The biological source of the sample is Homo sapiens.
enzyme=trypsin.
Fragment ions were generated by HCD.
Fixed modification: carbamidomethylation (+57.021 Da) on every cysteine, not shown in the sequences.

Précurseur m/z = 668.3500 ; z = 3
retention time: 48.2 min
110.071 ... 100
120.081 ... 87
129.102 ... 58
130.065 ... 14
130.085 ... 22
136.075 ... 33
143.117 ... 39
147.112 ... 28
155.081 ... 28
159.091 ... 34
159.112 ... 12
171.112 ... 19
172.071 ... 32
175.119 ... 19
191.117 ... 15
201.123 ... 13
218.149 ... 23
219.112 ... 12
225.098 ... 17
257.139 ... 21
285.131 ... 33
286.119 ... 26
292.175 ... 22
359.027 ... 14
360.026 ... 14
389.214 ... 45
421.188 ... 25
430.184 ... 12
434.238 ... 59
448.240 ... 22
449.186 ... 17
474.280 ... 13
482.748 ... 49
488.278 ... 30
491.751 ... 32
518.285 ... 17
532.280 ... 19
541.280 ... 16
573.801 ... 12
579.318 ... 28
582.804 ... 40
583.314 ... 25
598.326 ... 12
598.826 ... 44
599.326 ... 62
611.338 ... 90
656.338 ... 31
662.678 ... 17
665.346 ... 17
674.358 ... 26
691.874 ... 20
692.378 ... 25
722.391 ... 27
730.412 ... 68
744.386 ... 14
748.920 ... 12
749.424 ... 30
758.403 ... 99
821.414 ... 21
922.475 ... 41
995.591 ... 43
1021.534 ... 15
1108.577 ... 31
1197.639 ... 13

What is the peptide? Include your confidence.
* GRFLHFHSVTFWVGNAK - 0.99

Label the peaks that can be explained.
- 147.112: y1
- 218.149: y2
- 389.214: y4
- 488.278: y5
- 674.358: y6
- 922.475: y8
- 1021.534: y9
- 1108.577: y10
- 474.280: b4
- 611.338: b5
- 758.403: b6
- 448.240: b7++
- 491.751: b8++
- 541.280: b9++
- 665.346: b11++
- 129.102: y1-H2O
- 130.085: y1-NH3
- 201.123: y2-NH3
- 482.748: b8-H2O++
- 532.280: b9-H2O++
- 582.804: b10-H2O++
- 656.338: b11-H2O++
- 730.412: a6
- 662.678: precursor-NH3+++
- 172.071: internal GN
- 225.098: internal HS
- 257.139: internal HF-CO
- 285.131: internal HF
- 110.071: imm. H
- 120.081: imm. F
- 159.091: imm. W

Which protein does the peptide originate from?
4-hydroxyphenylpyruvate dioxygenase (HPD, P32754), residues 14 to 30.